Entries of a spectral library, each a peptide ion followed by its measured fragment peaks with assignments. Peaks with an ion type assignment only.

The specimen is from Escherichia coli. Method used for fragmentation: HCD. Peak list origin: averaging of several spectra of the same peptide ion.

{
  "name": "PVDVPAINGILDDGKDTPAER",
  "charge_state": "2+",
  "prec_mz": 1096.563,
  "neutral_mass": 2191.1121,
  "Mz": [169.1339, 175.1193, 197.1286, 312.1555, 383.2313, 411.2244, 472.2531, 573.3004, 688.3296, 873.4404, 988.4674, 1103.5007, 1216.5785, 1386.6886],
  "y": [33, 31, 26, 100, 34, 57, 30, 67, 18, 57, 31, 24, 33, 60],
  "label": ["a2", "y1", "b2", "b3", "a4", "b4", "y4", "y5", "y6", "y8", "y9", "y10", "y11", "y13"]
}
Match probability: 0.99